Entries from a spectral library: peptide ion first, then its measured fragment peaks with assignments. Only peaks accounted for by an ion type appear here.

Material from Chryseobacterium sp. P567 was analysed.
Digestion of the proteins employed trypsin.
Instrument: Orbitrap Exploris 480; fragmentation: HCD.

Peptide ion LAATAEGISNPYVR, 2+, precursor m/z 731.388
145.097 15 int AT-CO
155.081 12 int AT-H2O
157.133 34 a_2
173.092 22 int AT
175.119 25 y_1
185.128 67 b_2
201.087 8 int AE
226.118 24 int AAT-H2O
244.129 11 int AAT
256.165 18 b_3
258.108 6 int AEG
261.123 5 int PY
274.187 4 y_2
297.156 12 int ISN-H2O
302.134 5 int TAE
315.166 5 int ISN
339.203 14 b_4-H2O
357.213 9 b_4
410.239 5 b_5-H2O
517.276 17 y_4-NH3
534.303 37 y_4
631.314 6 y_5-NH3
648.346 15 y_5
735.378 67 y_6
848.461 18 y_7
905.483 100 y_8
1016.517 9 y_9-H2O
1034.525 71 y_9
1087.562 4 y_10-H2O
1105.563 56 y_10
1206.610 29 y_11
1277.648 20 y_12
1348.686 5 y_13
Match confidence: 99%

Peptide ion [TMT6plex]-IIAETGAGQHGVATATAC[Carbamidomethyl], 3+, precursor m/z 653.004
110.071 27 H immonium
133.043 21 C(cam) immonium
145.097 4 int AT-CO
155.082 4 int AT-H2O
173.092 4 int AT
179.049 100 y_1
195.088 5 int HG
230.171 8 cleaved tag
250.086 26 y_2
294.156 2 int HGV
315.260 4 a_1
343.255 9 b_1
351.134 2 y_3
456.339 7 b_2
527.376 6 b_3
595.331 2 b_10-H2O^2
604.337 15 b_10^2
623.841 3 b_11-H2O^2
624.338 4 b_11-NH3^2
632.847 41 b_11^2
656.419 10 b_4
682.382 22 b_12^2
682.883 23 b_12^2 M+1
717.900 17 b_13^2
718.401 17 b_13^2 M+1
757.466 4 b_5
759.418 16 b_14-H2O^2
759.920 20 b_14-H2O^2 M+1
768.426 2 b_14^2
794.936 3 b_15-H2O^2
795.437 4 b_15-NH3^2
803.943 2 b_15^2
804.444 2 b_15^2 M+1
814.487 6 b_6
845.461 6 b_16-H2O^2
845.962 10 b_16-H2O^2 M+1
885.524 6 b_7
942.547 7 b_8
1042.610 4 a_9
1070.605 19 b_9
Match confidence: 99%

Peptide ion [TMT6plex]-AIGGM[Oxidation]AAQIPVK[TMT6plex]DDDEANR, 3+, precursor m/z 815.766
175.119 13 y_1
230.170 21 cleaved tag
273.212 6 a_1
301.207 16 b_1
360.198 7 y_3
386.296 9 a_2
414.291 9 b_2
489.241 24 y_4
528.333 6 b_4
604.268 13 y_5
611.369 4 b_5-CH4SO
675.369 7 b_5
682.407 9 b_6-CH4SO
694.353 27 y_10^2
719.294 13 y_6
746.406 4 b_6
750.898 4 y_11^2
753.444 9 b_7-CH4SO
784.438 4 int PVK[TMT6plex]DD
794.431 100 precursor-CH4SO^3
834.321 3 y_7
850.441 4 y_13^2
881.504 14 b_8-CH4SO
885.961 6 y_14^2
899.465 4 int PVK[TMT6plex]DDD
945.503 8 b_8
994.587 8 b_9-CH4SO
1058.585 4 b_9
1370.678 5 y_10-NH3
1387.701 25 y_10
Match confidence: 99%

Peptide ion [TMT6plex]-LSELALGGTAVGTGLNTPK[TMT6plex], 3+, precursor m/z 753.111
141.066 4 int GT-H2O
143.117 5 int LG-CO
159.076 4 int GT
171.113 5 int LG
188.103 4 int NT-CO
198.087 19 int NT-H2O
216.098 12 int NT
228.134 4 int LN
230.170 22 cleaved tag
237.168 3 y_2^2
311.171 11 int LNT-H2O
315.259 9 a_1
329.182 5 int LNT
335.708 6 y_4-H2O^2
343.254 30 b_1
376.275 19 y_1
386.203 4 int TGLN
473.328 100 y_2
556.364 4 y_3-H2O
559.328 13 b_3
574.375 18 y_3
670.407 10 y_4-H2O
671.393 9 y_4-NH3
672.412 25 b_4
688.418 31 y_4
743.449 81 b_5
801.501 8 y_5
840.512 3 y_6-H2O
841.499 3 y_6-NH3
856.532 34 b_6
858.524 15 y_6
913.553 14 b_7
959.571 5 y_7
970.575 14 b_8
998.580 8 y_8-H2O
1016.591 18 y_8
1043.628 2 a_9
1053.612 9 b_9-H2O
1071.622 13 b_9
1098.639 3 y_9-NH3
1115.662 6 y_9
1124.649 8 b_10-H2O
1142.660 17 b_10
1241.728 7 b_11
1298.753 3 b_12
Match confidence: 99%